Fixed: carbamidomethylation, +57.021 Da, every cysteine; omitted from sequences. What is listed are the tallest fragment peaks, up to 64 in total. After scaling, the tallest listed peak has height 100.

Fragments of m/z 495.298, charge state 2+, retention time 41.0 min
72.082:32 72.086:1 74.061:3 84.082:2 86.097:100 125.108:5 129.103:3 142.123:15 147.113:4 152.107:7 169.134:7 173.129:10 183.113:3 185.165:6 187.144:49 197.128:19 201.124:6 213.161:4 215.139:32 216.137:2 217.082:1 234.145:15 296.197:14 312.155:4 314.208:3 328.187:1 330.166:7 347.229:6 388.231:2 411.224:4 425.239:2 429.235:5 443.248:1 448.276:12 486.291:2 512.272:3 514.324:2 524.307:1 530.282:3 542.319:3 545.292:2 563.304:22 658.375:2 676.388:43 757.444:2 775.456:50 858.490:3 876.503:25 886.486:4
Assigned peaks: {"72.08": "imm(V)", "74.06": "imm(T)", "84.08": "imm(K-NH3)", "86.10": "imm(L/I)", "129.10": "y1-H2O", "147.11": "y1", "173.13": "internal TV-CO", "183.11": "internal TV-H2O", "185.17": "internal VL-CO", "187.14": "a2", "197.13": "b2-H2O", "201.12": "internal TV", "213.16": "internal VL", "215.14": "b2", "216.14": "y2-H2O", "217.08": "internal DT", "234.15": "y2", "296.20": "b3-H2O", "312.16": "internal LDT-H2O", "314.21": "b3", "328.19": "internal VLD", "330.17": "internal LDT", "347.23": "y3", "388.23": "y7 2+", "429.24": "internal TVLD", "443.25": "internal LDTL", "448.28": "y4", "486.29": "prec-H2O 2+", "514.32": "a5", "524.31": "b5-H2O", "542.32": "b5", "545.29": "y5-H2O", "563.30": "y5", "658.38": "y6-H2O", "676.39": "y6", "757.44": "y7-H2O", "775.46": "y7", "858.49": "y8-H2O", "876.50": "y8"}
Likeliest peptide: LTVLDTLSK, 0.99
Explained intensity: 91%
Bond coverage: 8 of 8
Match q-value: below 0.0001
Taxon: Photorhabdus laumondii

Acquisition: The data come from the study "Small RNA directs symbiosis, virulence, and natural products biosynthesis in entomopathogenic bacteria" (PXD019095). Species: Photorhabdus laumondii. The protease here was trypsin. The mass spectrometer was Q Exactive.